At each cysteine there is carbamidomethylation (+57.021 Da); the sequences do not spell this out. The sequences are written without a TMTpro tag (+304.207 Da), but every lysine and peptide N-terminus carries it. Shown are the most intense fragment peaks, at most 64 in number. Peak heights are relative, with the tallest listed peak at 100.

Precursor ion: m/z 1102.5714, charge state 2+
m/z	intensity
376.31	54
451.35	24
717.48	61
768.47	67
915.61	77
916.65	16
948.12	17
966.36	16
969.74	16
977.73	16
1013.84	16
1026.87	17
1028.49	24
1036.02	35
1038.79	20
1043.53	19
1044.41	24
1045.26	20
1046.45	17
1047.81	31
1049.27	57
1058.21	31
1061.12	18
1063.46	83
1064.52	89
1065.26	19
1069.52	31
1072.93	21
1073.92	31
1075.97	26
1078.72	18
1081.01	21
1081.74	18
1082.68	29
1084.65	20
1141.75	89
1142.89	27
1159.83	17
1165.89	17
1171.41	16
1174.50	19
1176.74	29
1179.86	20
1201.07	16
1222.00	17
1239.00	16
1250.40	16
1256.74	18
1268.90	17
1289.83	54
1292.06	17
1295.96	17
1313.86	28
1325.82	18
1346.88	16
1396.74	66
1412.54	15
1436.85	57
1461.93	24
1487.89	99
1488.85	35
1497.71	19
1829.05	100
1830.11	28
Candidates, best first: {"APEDSSGDLIFPSYFVR": "confident, 99%"}
Modified residues: only the fixed ones
Formula: C95[13C]7H151N21[15N]2O31
Intensity explained: 47%
Backbone bonds with an ion: 8 of 16
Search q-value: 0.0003
From protein: Intermembrane lipid transfer protein VPS13D (VPS13D, Q5THJ4)
Residues: 2178-2194
Precursor neutral mass: 2203.128 Da
Labelled peaks: 768.47 is y6; 915.61 is y7; 1028.49 is y8; 1141.75 is y9; 1256.74 is y10; 1313.86 is y11; 1487.89 is y13; 1829.05 is y16; 376.31 is b1; 717.48 is b4; 1063.46 is b8; 1176.74 is b9; 1289.83 is b10; 1436.85 is b11; 916.65 is y7+i; 1142.89 is y9+i; 1488.85 is y13+i; 1830.11 is y16+i

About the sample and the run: The biological material was derived from Homo sapiens. Experimental condition: strain: Ramos; material: cells. Proteins were digested with trypsin. Fragmentation = CID. Fragments were measured at unit resolution, so match them within 0.5 m/z.